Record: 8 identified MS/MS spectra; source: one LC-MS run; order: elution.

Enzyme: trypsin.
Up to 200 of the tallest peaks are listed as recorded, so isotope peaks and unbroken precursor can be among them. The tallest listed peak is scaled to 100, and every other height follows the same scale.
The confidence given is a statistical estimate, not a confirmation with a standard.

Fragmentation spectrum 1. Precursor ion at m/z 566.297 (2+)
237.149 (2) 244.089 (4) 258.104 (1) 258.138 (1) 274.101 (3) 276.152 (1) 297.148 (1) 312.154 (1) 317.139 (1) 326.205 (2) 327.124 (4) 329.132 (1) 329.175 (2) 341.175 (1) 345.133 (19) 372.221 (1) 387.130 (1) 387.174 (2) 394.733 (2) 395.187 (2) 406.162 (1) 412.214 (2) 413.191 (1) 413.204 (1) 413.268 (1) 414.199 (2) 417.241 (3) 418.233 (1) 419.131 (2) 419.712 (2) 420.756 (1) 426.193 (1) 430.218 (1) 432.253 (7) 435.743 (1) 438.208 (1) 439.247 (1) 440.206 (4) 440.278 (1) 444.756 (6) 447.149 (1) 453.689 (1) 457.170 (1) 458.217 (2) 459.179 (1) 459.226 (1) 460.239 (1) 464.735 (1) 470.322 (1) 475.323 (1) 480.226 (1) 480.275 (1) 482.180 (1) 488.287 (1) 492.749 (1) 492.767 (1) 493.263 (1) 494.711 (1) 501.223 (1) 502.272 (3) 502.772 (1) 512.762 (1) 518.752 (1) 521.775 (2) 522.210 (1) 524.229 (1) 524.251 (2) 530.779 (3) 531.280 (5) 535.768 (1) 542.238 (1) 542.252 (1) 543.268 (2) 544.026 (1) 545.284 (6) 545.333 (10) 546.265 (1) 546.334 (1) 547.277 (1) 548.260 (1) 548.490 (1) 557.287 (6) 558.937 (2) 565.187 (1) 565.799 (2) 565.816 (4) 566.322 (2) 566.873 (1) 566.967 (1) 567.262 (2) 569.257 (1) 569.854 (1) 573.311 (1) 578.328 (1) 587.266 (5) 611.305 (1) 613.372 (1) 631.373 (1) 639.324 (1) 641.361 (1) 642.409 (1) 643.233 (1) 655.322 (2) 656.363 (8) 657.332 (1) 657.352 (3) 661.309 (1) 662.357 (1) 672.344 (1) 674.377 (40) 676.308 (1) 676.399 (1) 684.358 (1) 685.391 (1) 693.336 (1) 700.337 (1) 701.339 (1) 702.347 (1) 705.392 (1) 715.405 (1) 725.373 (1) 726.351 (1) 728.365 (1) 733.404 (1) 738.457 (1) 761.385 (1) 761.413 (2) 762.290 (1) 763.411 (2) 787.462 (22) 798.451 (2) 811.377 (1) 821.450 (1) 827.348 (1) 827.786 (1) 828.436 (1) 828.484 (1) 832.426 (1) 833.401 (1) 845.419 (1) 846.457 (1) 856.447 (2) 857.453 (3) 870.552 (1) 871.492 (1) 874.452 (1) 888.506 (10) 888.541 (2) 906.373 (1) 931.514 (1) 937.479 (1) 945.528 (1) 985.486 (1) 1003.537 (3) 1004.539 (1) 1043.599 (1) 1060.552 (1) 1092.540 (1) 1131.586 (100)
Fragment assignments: 1131.586 (p+), 674.377 (y5+), 787.462 (y6+), 345.133 (b4+), 888.506 (y7+), 545.333 (y4+), 656.363 (y5-H2O+), 432.253 (y3+), 444.756 (y7++), 557.287 (p-H2O++), 587.266 (b6+), 327.124 (b4-H2O+), 440.206 (b5-H2O+), 244.089 (b3+), 502.272 (y8++), 530.779 (y9++), 657.352 (y5-NH3+), 1003.537 (y8+), 274.101 (internal GDT), 856.447 (b8+), 458.217 (b5+), 329.175 (y5-NH3++), 521.775 (y9-H2O++), 419.712 (b8-H2O++), 258.138 (y2-H2O+), 493.263 (y8-H2O++), 1060.552 (y9+), 985.486 (b9+), 276.152 (y2+), 1004.539 (y8+ M+1), 871.492 (y7-NH3+), 546.334 (y4+ M+1), 502.772 (y8++ M+1), 569.257 (b6-H2O+), 700.337 (b7+)
Best candidate: AGDTIEIREK
Conf.: 99%
Runners-up: -
Formula: C47H82N14O18
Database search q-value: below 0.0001

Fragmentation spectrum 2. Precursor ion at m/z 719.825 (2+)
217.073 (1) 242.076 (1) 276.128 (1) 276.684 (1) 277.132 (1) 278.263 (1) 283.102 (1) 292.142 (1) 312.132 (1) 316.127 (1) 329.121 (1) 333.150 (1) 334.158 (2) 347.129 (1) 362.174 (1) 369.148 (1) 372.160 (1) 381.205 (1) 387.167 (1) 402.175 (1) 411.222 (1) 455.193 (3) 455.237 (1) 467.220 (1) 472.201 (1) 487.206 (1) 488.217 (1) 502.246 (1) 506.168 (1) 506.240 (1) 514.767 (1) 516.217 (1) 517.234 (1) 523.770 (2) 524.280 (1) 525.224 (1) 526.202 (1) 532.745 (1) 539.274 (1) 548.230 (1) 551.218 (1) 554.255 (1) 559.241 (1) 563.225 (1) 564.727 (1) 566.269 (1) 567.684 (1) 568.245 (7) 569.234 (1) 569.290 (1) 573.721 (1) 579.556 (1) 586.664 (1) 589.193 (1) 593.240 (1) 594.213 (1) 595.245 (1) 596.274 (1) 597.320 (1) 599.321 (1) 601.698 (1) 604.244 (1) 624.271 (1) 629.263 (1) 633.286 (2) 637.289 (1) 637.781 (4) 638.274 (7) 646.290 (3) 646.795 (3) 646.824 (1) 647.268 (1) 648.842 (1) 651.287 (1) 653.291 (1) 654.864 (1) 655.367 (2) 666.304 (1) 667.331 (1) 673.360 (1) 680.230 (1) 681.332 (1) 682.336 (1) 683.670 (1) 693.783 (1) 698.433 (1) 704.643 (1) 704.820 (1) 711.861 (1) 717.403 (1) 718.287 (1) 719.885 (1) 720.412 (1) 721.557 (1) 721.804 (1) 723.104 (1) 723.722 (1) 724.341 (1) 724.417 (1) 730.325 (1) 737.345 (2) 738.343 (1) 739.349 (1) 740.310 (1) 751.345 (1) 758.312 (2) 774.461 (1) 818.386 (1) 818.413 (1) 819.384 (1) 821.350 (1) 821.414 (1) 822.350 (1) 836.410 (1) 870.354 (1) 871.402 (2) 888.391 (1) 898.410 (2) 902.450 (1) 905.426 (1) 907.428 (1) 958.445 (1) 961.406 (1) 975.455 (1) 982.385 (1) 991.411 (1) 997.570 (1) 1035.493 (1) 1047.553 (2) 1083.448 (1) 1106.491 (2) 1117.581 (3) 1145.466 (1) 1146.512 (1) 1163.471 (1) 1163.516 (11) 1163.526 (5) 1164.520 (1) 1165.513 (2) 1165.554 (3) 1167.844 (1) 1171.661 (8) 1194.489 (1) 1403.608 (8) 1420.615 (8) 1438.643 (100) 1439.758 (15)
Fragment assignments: 1438.643 (p+), 568.245 (y4+), 1163.526 (y11+), 637.781 (y12-NH3++), 646.795 (y12++ M+1), 646.290 (y12++), 1106.491 (y10+), 871.402 (b9+), 758.312 (b8+), 1165.513 (y11+ M+2), 1164.520 (y11+ M+1), 372.160 (b4-H2O+), 551.218 (y4-NH3+), 681.332 (y5+), 564.727 (b11-NH3++), 905.426 (y7+), 637.289 (y12-H2O++), 488.217 (y8-NH3++), 516.217 (b6-H2O+), 276.128 (b2+), 316.127 (b3-NH3+), 1145.466 (b11+), 888.391 (y7-NH3+), 333.150 (b3+), 818.386 (y6+), 740.310 (b8-H2O+)
Best candidate: FQGGGSSHINC[Carbamidomethyl]FK
Conf.: 90%
Runners-up: -
Formula: C62H91N19O19S
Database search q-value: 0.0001

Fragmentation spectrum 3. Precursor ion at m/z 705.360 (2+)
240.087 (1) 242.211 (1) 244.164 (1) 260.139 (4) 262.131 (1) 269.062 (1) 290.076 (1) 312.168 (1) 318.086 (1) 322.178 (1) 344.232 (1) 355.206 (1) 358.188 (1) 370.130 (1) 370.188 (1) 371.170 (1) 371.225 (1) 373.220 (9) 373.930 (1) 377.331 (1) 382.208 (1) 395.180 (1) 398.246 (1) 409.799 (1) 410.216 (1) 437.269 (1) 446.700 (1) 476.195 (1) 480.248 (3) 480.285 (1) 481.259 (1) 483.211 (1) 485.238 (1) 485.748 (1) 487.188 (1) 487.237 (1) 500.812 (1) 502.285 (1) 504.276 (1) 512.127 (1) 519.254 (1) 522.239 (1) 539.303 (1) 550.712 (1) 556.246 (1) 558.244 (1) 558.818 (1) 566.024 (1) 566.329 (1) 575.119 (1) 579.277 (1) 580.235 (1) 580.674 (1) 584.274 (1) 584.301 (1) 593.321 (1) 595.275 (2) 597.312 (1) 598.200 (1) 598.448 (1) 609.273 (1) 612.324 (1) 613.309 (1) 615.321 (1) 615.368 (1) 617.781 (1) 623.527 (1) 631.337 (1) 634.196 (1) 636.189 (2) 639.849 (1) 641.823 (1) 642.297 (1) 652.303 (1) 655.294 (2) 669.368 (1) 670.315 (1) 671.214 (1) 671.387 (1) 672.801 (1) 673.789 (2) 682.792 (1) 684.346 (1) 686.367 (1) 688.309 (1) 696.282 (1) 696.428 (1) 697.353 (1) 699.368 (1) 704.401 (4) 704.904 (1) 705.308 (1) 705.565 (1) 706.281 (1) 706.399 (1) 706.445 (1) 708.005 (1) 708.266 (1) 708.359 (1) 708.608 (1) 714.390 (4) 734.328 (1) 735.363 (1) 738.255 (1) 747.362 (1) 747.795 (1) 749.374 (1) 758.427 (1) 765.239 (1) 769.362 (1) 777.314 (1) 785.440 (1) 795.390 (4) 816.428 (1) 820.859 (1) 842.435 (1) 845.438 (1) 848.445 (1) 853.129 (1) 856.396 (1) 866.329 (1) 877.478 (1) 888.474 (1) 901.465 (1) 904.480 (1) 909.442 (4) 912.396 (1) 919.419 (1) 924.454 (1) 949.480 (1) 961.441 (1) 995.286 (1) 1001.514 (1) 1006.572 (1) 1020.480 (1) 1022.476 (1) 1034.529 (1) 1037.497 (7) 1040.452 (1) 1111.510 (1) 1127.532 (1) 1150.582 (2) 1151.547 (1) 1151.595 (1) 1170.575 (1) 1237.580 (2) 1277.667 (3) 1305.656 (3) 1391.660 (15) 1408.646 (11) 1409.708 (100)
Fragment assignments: 1409.708 (p+), 373.220 (b3+), 1037.497 (y9+), 909.442 (y8+), 795.390 (y7+), 260.139 (b2+), 714.390 (b6+), 480.248 (y4+), 1150.582 (y10+), 595.275 (y5+), 697.353 (b6-NH3+), 322.178 (y2+), 355.206 (b3-H2O+), 446.700 (y8-NH3++), 631.337 (y11-NH3++), 597.312 (b5-H2O+), 519.254 (y9++), 1151.595 (y10+ M+1), 639.849 (y11++), 1020.480 (y9-NH3+), 615.321 (b5+), 1001.514 (b9+)
Best candidate: MKIQNVTDASFR
Conf.: 99%
Runners-up: -
Formula: C60H100N18O19S
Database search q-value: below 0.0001

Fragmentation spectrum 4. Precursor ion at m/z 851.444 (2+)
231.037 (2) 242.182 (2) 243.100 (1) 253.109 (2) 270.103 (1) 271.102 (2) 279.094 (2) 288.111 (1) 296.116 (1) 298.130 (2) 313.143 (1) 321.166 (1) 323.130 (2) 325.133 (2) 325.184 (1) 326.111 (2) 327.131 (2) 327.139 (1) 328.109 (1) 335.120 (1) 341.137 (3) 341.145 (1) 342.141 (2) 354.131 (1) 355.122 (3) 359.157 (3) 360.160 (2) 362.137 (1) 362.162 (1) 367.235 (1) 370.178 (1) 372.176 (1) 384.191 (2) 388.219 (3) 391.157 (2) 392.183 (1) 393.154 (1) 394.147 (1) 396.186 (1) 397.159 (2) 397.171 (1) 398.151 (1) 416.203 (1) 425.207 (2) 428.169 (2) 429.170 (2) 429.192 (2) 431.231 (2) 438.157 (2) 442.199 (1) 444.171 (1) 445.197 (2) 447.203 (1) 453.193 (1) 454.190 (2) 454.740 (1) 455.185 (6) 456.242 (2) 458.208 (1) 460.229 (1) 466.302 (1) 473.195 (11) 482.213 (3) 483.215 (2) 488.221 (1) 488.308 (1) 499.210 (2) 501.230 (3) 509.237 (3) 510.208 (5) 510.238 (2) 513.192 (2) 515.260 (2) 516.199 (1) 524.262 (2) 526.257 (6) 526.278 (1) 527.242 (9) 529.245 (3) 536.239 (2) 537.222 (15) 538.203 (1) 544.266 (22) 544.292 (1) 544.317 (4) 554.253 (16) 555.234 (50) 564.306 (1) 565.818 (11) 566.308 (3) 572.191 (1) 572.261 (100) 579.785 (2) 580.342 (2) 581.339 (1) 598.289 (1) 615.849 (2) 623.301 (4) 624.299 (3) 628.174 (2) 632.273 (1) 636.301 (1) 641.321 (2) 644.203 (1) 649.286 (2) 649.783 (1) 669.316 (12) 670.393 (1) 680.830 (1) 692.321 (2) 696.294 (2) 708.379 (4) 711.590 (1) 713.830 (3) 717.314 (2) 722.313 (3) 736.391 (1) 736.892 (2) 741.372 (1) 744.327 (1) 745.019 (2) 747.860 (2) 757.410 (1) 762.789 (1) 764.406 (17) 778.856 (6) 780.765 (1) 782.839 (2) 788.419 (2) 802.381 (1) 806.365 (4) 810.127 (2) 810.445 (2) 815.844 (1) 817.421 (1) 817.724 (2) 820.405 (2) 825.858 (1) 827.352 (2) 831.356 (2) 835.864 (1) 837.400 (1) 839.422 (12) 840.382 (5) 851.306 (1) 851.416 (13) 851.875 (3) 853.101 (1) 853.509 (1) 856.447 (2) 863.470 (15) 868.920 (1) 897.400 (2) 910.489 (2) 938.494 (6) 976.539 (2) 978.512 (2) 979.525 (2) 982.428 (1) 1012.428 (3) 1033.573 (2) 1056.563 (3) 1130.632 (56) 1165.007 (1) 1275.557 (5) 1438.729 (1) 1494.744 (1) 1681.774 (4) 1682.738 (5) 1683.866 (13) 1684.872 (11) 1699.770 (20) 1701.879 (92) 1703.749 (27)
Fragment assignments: 572.261 (b6+), 1701.879 (p+), 1130.632 (y12+), 555.234 (b6-NH3+), 544.266 (a6+), 764.406 (y8+), 554.253 (b6-H2O+), 863.470 (y9+), 669.316 (b7+), 839.422 (b9+), 473.195 (b5+), 565.818 (y12++), 938.494 (b10+), 455.185 (b5-H2O+), 544.317 (y6+), 359.157 (b4+), 1033.573 (y11+), 736.892 (y15++), 910.489 (a10+), 976.539 (y10+), 641.321 (a7+), 367.235 (internal VPGI), 341.145 (b4-H2O+), 1438.729 (b16-H2O+)
Best candidate: AGTENVPGIVGYGVAAAR
Conf.: 99%
Runners-up: -
Formula: C74H120N22O24
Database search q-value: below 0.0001

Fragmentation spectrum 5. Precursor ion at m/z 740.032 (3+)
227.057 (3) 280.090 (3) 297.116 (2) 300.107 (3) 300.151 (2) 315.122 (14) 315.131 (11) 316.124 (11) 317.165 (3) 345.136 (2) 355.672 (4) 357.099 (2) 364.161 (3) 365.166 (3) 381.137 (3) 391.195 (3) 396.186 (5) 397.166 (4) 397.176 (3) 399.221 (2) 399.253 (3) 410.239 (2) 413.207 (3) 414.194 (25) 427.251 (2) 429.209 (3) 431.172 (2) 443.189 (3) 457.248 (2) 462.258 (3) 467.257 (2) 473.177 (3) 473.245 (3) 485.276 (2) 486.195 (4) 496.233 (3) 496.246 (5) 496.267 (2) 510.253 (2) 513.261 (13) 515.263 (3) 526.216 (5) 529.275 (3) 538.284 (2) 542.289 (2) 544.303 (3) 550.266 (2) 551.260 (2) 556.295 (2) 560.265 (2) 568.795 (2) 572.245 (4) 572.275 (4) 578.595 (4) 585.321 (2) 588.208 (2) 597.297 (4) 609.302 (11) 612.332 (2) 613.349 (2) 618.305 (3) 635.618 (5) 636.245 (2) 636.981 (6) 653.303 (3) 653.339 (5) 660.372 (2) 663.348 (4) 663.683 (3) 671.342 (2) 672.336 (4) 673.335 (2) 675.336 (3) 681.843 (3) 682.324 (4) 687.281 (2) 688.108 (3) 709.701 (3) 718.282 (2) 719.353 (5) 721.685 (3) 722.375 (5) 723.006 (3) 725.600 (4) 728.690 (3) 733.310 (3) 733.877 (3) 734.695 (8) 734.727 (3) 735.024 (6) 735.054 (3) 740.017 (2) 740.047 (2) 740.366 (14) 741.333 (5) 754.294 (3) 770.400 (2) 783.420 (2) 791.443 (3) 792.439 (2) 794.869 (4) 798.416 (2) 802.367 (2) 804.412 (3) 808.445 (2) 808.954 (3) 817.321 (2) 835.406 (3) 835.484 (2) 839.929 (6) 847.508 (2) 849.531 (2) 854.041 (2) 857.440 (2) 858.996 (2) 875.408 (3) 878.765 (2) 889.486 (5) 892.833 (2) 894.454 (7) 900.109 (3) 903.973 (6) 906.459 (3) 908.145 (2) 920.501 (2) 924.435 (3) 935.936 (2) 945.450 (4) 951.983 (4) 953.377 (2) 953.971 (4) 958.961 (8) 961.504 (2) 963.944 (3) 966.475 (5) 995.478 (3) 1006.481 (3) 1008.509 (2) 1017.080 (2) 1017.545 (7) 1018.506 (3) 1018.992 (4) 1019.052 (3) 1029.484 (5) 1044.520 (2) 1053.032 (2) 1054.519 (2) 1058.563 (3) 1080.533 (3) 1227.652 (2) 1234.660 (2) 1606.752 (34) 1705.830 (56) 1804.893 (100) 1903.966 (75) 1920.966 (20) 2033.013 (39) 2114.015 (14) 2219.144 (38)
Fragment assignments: 1804.893 (y16+), 1903.966 (y17+), 1705.830 (y15+), 2033.013 (y18+), 1606.752 (y14+), 414.194 (b4+), 513.261 (b5+), 315.131 (b3+), 894.454 (y16-NH3++), 396.186 (b4-H2O+), 496.246 (b5-NH3+), 663.348 (y6+), 794.869 (y14-H2O++), 397.176 (b4-NH3+), 681.843 (y12++), 906.459 (y8+), 791.443 (y7+), 364.161 (y3+), 427.251 (internal EVVV), 612.332 (b6+), 297.116 (b3-H2O+), 399.221 (internal AEVV), 1008.509 (y18-NH3++), 550.266 (y5+), 792.439 (y7+ M+1)
Best candidate: NAEVVVEDEVDLDKISVGC[Carbamidomethyl]K
Conf.: 99%
Runners-up: -
Formula: C93H156N24O36S
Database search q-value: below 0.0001

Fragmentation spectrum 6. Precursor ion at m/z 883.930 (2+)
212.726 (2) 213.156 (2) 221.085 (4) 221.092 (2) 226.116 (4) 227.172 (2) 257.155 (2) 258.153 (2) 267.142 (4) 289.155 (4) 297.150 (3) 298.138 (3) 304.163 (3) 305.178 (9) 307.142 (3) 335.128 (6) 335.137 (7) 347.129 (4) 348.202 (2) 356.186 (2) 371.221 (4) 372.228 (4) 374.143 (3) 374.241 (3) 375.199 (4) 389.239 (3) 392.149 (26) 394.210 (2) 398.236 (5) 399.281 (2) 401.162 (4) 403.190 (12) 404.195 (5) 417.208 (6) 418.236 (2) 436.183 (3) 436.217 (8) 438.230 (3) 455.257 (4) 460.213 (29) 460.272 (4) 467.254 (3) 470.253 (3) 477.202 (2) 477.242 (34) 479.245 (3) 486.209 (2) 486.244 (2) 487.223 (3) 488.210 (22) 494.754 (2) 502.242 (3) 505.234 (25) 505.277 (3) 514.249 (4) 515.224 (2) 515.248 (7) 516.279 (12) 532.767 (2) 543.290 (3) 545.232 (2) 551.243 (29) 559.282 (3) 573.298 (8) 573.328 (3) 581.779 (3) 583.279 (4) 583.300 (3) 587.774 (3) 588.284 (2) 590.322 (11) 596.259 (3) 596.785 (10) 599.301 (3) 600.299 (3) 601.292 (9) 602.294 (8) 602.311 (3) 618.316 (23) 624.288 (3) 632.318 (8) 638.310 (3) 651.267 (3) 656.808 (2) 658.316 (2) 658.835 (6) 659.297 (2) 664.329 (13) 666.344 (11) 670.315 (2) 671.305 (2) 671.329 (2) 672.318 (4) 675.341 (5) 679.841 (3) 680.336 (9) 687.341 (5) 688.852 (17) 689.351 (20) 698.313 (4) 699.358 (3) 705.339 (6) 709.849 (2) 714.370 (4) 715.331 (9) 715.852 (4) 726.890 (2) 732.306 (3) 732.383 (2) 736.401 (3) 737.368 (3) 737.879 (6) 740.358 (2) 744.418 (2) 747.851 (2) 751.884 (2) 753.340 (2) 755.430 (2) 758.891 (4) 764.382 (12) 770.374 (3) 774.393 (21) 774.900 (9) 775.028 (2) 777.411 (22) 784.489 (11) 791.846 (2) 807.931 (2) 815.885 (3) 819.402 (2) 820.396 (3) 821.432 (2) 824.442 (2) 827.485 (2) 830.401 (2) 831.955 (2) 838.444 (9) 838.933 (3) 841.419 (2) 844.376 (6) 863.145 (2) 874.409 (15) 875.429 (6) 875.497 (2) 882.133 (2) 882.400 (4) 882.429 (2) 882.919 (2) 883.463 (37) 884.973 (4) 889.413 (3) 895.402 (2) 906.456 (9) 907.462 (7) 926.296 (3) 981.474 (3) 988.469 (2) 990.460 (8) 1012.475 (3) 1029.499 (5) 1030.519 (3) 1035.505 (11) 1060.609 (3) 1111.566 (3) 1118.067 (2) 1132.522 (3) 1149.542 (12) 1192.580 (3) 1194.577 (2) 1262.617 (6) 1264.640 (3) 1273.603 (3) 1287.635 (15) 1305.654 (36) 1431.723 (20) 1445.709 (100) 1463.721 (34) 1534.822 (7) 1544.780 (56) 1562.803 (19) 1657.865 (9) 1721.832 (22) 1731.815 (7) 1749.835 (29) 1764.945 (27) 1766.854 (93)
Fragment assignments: 1766.854 (p+), 477.242 (a5+), 551.243 (y5+), 392.149 (b4+), 505.234 (b5+), 618.316 (b6+), 488.210 (b5-NH3+), 777.411 (y7+), 664.329 (y6+), 1149.542 (y10+), 1035.505 (y9+), 590.322 (a6+), 601.292 (b6-NH3+), 715.331 (b7-NH3+), 305.178 (y3+), 906.456 (y8+), 990.460 (b9+), 436.217 (y4+), 335.137 (b3+), 907.462 (y8+ M+1), 875.429 (p-NH3++), 844.376 (b8-NH3+), 1262.617 (y11+), 398.236 (internal NGLL), 714.370 (b7-H2O+), 487.223 (b5-H2O+), 374.143 (b4-H2O+), 889.413 (y8-NH3+), 307.142 (a3+), 470.253 (internal LLNE), 1132.522 (y10-NH3+), 679.841 (y12-NH3++), 221.092 (b2+)
Best candidate: GYNGLLNEEIIDMSAK
Conf.: 99%
Runners-up: -
Formula: C76H123N19O27S
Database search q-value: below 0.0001

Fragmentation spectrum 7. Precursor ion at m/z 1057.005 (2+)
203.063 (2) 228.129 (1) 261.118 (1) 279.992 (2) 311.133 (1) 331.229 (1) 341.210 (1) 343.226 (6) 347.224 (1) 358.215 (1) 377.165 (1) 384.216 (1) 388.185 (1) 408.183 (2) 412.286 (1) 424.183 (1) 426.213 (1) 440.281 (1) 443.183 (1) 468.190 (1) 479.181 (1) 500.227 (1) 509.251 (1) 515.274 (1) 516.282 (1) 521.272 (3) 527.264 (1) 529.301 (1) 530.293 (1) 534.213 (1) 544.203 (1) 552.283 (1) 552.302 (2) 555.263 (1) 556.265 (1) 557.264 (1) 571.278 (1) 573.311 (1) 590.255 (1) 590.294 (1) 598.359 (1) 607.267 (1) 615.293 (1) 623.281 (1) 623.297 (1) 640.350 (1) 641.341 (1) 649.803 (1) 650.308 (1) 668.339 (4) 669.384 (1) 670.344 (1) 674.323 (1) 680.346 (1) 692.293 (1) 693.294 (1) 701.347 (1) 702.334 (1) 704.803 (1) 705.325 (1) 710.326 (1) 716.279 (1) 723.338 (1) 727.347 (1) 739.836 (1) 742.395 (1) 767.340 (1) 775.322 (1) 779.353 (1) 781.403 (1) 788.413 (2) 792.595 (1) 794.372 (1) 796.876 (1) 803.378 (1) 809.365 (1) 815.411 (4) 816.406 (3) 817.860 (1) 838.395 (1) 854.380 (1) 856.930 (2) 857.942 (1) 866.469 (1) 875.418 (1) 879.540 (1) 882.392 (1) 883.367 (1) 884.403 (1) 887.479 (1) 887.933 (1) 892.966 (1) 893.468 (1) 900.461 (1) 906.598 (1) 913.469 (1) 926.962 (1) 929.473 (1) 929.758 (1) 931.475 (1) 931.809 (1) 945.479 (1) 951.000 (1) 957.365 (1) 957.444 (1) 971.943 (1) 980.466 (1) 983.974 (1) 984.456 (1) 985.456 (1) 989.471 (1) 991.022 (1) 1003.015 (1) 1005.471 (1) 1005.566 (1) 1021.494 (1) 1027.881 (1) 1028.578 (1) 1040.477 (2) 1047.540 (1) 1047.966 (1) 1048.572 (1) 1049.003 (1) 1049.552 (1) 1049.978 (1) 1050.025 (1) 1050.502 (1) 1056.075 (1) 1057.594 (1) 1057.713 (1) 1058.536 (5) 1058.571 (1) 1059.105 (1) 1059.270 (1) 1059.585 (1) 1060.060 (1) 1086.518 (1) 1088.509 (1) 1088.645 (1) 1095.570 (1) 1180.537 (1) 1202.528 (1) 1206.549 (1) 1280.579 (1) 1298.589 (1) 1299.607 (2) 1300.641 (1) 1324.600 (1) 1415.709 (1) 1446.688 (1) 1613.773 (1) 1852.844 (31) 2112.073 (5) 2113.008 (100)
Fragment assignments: 2113.008 (p+), 1852.844 (y16+), 343.226 (y3+), 815.411 (b6+), 668.339 (b5+), 521.272 (b4+), 701.347 (y7+), 796.876 (y14++), 838.395 (y8+), 1086.518 (y10+), 358.215 (b3+), 650.308 (y12++ M+1), 1280.579 (y12-H2O+), 1298.589 (y12+), 515.274 (y5+), 649.803 (y12++), 640.350 (a5+), 723.338 (y13++), 767.340 (internal PYFFPD)
Best candidate: FLPYFFPDTFHEGGDPVK
Conf.: 90%
Runners-up: -
Formula: C104H137N21O27
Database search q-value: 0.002

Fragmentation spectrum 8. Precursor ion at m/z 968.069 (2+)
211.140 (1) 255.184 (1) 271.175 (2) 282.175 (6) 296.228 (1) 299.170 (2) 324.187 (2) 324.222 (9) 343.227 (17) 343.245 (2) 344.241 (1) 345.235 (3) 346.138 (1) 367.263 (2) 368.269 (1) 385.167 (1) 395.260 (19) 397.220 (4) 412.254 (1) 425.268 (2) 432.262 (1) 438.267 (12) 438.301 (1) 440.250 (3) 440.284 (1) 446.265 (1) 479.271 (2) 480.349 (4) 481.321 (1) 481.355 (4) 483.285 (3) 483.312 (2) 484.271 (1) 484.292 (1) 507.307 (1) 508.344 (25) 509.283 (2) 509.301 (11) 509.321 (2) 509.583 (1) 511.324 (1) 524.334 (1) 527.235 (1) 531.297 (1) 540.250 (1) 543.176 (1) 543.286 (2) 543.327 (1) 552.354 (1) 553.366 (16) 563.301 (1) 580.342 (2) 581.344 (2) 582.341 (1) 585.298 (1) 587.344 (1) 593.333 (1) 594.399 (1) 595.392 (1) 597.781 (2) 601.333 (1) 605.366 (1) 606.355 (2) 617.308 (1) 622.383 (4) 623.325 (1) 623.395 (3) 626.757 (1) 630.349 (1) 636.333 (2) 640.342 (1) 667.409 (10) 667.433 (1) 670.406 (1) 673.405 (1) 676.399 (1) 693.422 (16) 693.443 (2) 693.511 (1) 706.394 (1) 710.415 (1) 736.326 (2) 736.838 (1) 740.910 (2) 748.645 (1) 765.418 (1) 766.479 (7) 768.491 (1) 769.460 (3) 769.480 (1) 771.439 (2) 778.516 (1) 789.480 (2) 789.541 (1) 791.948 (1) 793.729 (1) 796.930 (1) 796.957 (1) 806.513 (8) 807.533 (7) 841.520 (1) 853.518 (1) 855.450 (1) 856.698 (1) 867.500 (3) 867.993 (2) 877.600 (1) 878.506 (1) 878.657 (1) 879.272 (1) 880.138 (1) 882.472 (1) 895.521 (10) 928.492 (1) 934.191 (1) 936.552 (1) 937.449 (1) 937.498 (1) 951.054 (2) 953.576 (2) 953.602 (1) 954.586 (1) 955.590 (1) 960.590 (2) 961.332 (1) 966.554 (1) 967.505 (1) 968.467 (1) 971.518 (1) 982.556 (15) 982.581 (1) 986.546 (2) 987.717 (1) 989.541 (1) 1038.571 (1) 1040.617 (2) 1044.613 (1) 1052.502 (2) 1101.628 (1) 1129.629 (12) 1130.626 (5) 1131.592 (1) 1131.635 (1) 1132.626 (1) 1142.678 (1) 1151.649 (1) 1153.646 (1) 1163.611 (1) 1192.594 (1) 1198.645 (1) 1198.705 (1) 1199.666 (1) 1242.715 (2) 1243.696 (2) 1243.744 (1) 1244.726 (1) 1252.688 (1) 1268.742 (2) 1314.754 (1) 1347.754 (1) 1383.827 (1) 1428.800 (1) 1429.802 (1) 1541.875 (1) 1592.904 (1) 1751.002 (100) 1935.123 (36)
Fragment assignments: 1751.002 (y16+), 1935.123 (p+), 508.344 (b5+), 395.260 (b4+), 343.227 (y3+), 553.366 (y5+), 693.422 (b7+), 982.556 (y9+), 1129.629 (y10+), 438.267 (internal PLIN), 895.521 (y8+), 667.409 (y6+), 806.513 (b8+), 766.479 (y7+), 282.175 (b3+), 1130.626 (y10+ M+1), 480.349 (a5+), 622.383 (b6+), 867.500 (y16-NH3++), 789.480 (b8-NH3+), 299.170 (internal INA), 1242.715 (y11+), 1040.617 (b10+), 953.576 (b9+), 1268.742 (b12+), 1151.649 (b11-H2O+), 412.254 (internal LINA), 676.399 (b7-NH3+), 605.366 (b6-NH3+), 936.552 (b9-NH3+), 594.399 (a6+), 1592.904 (b15+), 778.516 (a8+), 1131.635 (y10+ M+2), 954.586 (b9+ M+1), 955.590 (b9+ M+2), 878.506 (y8-NH3+)
Best candidate: ALPLINALFSEVNPIPVK
Conf.: 99%
Runners-up: -
Formula: C92H151N21O24
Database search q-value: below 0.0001